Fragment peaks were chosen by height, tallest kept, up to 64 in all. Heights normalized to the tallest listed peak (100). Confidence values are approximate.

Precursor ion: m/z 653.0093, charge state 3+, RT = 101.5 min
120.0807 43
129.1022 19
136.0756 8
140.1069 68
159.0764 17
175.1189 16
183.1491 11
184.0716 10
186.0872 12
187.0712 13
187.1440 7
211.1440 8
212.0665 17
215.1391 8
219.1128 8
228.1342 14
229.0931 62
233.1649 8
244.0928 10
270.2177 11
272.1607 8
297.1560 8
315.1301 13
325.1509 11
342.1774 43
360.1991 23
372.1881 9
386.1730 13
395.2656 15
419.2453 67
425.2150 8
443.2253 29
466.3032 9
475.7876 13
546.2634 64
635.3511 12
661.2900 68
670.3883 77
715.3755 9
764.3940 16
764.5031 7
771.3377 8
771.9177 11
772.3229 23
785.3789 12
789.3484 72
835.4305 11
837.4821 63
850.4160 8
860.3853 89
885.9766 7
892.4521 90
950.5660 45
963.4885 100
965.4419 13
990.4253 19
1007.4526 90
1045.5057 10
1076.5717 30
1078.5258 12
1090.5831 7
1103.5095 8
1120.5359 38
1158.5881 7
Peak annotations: 175.1189 is y1; 360.1991 is y3; 546.2634 is y5; 661.2900 is y6; 789.3484 is y7; 860.3853 is y8; 1007.4526 is y9; 1120.5359 is y10; 885.9766 is y16++; 187.0712 is b2; 244.0928 is b3; 372.1881 is b4; 443.2253 is b5; 837.4821 is b8; 419.2453 is b8++; 950.5660 is b9; 475.7876 is b9++; 771.3377 is y7-H2O; 772.3229 is y7-NH3; 386.1730 is y7-H2O++; 990.4253 is y9-NH3; 1103.5095 is y10-NH3; 425.2150 is b5-H2O; 635.3511 is b7-H2O; 159.0764 is a2; 183.1491 is internal PL-CO; 186.0872 is internal GQ; 211.1440 is internal PL; 219.1128 is internal FA; 315.1301 is internal AQD; 395.2656 is internal PLK(prop); 466.3032 is internal APLK(prop); 120.0807 is Imm-F
Candidates, best first:
  DAGKAPLK(prop)IFAQDGEGQR	high, 90%
PTMs: propionylation on K8; Chemical formula: C85H137N25O28; Monoisotopic mass: 1956.0065 Da; Error: -0.2 ppm; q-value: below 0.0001; Species: Homo sapiens; Order taken from the database: D1-A2, P6-K8, G14-E15, G16-Q17

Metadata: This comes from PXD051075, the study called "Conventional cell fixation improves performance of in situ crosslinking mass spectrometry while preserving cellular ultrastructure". Species in the dataset: Escherichia coli and Homo sapiens. Sample details: strain: A549; material: cells; treatment: no fixation; dose: 1 mM labeling reagent; time: 30 min labeling; medium: Ham's F-12K with 10% FBS. Protease: trypsin. Which instrument and fragmentation? Orbitrap Eclipse and HCD.